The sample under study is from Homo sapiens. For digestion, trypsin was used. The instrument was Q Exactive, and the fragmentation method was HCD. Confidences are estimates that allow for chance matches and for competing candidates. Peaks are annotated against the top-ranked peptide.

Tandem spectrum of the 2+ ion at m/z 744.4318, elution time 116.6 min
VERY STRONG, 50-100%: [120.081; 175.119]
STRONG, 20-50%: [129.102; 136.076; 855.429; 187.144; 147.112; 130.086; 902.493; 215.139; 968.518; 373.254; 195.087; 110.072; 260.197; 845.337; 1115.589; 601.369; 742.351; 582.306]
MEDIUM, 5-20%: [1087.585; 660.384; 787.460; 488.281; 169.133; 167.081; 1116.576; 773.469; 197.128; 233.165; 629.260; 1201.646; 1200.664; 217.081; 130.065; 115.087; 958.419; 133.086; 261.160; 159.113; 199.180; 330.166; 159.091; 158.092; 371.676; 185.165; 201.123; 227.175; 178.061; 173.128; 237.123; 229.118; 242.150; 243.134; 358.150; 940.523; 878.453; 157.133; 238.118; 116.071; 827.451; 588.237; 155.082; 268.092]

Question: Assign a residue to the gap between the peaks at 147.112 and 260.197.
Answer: Between the peaks lies a gap of 113.085, matching leucine or isoleucine (L/I), for which the residue mass is 113.084.

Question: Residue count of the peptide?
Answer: A total of 12 residues.

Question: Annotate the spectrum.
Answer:
147.112	y1+ +K
260.197	y2+ +L
629.260	b5+
742.351	b6+ +L
371.676	b6++
855.429	b7+ +L
968.518	b8+ +L
1115.589	b9+ +F
129.102	y1-H2O+
130.086	y1-NH3+
940.523	a8+
1087.585	a9+
120.081	imm(F)

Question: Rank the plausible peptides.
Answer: RDNNELLLFILK (almost certain, 99%)

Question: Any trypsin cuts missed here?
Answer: Missed sites: 1, after R1.